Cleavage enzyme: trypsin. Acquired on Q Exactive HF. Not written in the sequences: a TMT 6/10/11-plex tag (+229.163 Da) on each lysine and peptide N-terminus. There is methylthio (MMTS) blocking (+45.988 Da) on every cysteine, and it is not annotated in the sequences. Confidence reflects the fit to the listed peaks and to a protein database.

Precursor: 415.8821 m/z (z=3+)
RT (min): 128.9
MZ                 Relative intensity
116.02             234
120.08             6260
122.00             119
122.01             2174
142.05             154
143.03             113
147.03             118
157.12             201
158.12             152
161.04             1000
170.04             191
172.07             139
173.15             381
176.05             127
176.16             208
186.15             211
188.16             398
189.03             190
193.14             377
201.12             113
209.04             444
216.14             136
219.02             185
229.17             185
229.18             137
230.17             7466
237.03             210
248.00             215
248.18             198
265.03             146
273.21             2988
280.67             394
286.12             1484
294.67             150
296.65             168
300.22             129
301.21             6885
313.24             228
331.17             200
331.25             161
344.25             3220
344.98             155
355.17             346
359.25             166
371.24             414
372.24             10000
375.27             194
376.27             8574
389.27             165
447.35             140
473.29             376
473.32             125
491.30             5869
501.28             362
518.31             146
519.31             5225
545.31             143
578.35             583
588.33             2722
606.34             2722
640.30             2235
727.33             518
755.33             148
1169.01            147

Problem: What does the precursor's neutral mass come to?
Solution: With 1.00728 as the proton mass, (m/z − 1.00728) × 3 = 1244.624 Da.

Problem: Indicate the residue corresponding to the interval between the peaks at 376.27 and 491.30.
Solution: That is a gap of 115.03, so it matches aspartate (D) (residue mass 115.03).

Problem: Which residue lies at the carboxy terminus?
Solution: K (lysine).

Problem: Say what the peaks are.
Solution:
- 120.08: immonium F
- 209.04: int SC-CO
- 219.02: int SC-H2O
- 230.17: cleaved tag
- 237.03: int SC
- 265.03: int CD
- 273.21: a1
- 301.21: b1
- 344.25: a2
- 359.25: y1-NH3
- 372.24: b2
- 376.27: y1
- 473.29: y2-H2O
- 491.30: y2
- 519.31: b3
- 578.35: a4
- 588.33: b4-H2O
- 606.34: b4
- 640.30: y3
- 727.33: y4
- 755.33: b5

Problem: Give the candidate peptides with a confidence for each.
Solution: AAFSCDK
Confidence: very strong

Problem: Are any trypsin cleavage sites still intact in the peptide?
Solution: It has none.

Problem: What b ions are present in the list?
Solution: b1, b2, b3, b4 and b5.

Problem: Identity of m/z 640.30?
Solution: It is y3 at m/z 640.30: the last 3 residues (CDK), charge 1+.

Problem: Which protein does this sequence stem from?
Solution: Glyceraldehyde-3-phosphate dehydrogenase (Gapdh, P04797, Rattus norvegicus), residues 19 to 25; number of other genes with the same peptide: 6.